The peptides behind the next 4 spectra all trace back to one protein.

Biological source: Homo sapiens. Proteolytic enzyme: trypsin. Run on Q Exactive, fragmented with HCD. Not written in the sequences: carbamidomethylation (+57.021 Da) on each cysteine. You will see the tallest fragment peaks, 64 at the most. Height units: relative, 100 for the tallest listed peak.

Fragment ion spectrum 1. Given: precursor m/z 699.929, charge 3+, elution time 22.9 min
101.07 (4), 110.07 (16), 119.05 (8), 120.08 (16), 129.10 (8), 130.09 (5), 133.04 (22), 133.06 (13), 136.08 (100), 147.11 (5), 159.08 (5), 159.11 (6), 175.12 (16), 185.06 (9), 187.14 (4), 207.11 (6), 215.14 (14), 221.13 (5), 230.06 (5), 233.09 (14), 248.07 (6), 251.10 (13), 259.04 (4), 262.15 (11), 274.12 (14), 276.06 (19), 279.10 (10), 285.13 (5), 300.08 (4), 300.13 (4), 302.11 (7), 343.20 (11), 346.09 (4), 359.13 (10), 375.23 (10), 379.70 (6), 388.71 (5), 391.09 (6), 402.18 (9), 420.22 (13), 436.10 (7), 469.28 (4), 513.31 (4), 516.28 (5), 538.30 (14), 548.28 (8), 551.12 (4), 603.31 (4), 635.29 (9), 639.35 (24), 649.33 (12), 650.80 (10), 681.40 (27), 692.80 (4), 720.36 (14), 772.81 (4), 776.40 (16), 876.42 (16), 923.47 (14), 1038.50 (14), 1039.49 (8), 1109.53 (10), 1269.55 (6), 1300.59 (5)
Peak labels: Imm-H (110.07), Imm-F (120.08), Imm-C(cam) (133.04), Imm-Y (136.08), y1 (175.12), int DC-CO (248.07), a2 (251.10), y2 (262.15), int DC (276.06), b2 (279.10), int FH (285.13), y3 (375.23), y6-H2O^2+ (379.70), y6^2+ (388.71), int DCD (391.09), int HTY (402.18), y4 (538.30), int DCDC (551.12), y10^2+ (635.29), y5 (639.35), y11^2+ (692.80), y12^2+ (772.81), y6 (776.40), y7 (923.47), y8 (1038.50), y9 (1109.53), y10 (1269.55)
Candidate: YDCDCDCADFHTYLSR 99%

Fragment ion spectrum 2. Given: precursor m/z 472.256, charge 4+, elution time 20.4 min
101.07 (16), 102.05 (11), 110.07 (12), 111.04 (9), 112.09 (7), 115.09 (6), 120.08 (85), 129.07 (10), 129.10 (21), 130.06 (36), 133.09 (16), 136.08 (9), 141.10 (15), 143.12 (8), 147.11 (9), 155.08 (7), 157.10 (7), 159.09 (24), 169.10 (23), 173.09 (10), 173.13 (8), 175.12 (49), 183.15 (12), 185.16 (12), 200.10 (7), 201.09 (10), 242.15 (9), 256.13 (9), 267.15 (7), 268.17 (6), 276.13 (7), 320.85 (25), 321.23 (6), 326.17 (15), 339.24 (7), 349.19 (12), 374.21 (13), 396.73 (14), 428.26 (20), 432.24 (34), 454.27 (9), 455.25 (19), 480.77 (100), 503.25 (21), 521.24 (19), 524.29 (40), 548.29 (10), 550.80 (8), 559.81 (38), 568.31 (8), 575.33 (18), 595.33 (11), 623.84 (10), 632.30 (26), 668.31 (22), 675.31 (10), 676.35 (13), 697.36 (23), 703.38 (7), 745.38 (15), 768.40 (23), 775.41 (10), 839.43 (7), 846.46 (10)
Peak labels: Imm-Q (101.07), Imm-R-NH3 (112.09), Imm-F (120.08), int GA (129.07), int PA-CO (141.10), Imm-W (159.09), int PA (169.10), y1 (175.12), int GAA (200.10), int ASP (256.13), int PAV (268.17), y8^3+ (320.85), b3-H2O (321.23), int PID (326.17), b3 (339.24), b6^2+ (349.19), y6^2+ (396.73), y7^2+ (432.24), y8^2+ (480.77), b10-H2O^2+ (503.25), y9^2+ (524.29), y4-NH3 (548.29), y10-H2O^2+ (550.80), y10^2+ (559.81), y11^2+ (595.33), y12^2+ (623.84), y5-NH3 (676.35), b6 (697.36), b7 (768.40), y6-NH3 (775.41), b8 (839.43), y7-NH3 (846.46)
Candidate: KPIDWGAASPAVQSFRR 99%

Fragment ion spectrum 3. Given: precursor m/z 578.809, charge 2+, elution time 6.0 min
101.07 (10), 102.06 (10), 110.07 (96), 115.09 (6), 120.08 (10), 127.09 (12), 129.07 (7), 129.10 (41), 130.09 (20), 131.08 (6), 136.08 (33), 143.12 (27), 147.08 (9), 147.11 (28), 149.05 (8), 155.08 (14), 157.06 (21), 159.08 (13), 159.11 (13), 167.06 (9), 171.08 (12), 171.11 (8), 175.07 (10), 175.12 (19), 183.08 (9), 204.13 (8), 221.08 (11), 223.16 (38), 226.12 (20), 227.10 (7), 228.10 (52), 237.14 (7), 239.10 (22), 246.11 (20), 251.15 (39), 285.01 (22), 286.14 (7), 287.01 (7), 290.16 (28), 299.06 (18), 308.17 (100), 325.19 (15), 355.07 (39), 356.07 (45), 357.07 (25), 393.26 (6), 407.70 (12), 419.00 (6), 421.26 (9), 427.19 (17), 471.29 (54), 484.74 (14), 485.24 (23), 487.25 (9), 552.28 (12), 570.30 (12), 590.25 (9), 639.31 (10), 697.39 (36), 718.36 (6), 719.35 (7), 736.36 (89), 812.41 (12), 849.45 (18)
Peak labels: Imm-Q (101.07), Imm-H (110.07), y1-H2O (129.10), y1-NH3 (130.09), Imm-Y (136.08), a2 (143.12), y1 (147.11), b2 (171.11), b3-H2O (290.16), b3 (308.17), a4 (393.26), b4 (421.26), int PSGGQ (427.19), y5 (552.28), precursor-NH3^2+ (570.30), int PSGGQY (590.25), y6 (639.31), y7-H2O (718.36), y7 (736.36), y8 (849.45)
Candidate: AVHLPSGGQYK 99%

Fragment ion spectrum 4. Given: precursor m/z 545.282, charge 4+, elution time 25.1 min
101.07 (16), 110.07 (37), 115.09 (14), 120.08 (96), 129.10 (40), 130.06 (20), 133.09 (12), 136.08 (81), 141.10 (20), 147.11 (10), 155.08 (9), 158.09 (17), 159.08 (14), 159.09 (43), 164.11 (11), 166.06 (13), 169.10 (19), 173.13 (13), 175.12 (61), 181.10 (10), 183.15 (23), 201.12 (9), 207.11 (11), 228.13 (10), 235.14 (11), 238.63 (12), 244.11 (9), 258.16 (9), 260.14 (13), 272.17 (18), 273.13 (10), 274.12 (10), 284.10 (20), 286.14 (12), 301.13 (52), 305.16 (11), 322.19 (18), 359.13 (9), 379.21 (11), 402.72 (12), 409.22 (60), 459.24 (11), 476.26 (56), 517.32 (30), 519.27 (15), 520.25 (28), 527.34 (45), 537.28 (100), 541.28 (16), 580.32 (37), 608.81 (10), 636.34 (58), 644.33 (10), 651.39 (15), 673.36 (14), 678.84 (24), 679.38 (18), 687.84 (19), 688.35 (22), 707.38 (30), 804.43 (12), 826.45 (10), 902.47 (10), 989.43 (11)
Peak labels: Imm-Q (101.07), Imm-F (120.08), Imm-Y (136.08), int PA-CO (141.10), y1-NH3 (158.09), int AS (159.08), Imm-W (159.09), int PA (169.10), y1 (175.12), int VQ (228.13), int WG (244.11), y4-H2O^2+ (260.14), y2-NH3 (305.16), y2 (322.19), int DWG (359.13), y7^2+ (402.72), y3 (409.22), y4-H2O (519.27), y4-NH3 (520.25), y4 (537.28), b10^2+ (608.81), y5 (636.34), b11^2+ (644.33), b12-H2O^2+ (678.84), b12^2+ (687.84), b12^2+ M+1 (688.35), y6 (707.38), y7 (804.43), b7 (902.47)
Candidate: EYRKPIDWGAASPAVQSFR 99%

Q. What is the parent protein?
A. Gamma-crystallin S (CRYGS, P22914).

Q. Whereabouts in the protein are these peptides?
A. YDCDCDCADFHTYLSR (21-36), AVHLPSGGQYK (85-95), EYRKPIDWGAASPAVQSFR (156-174), KPIDWGAASPAVQSFRR (159-175).

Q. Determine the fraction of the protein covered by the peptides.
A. They account for 47 of the protein's 178 residues (26%).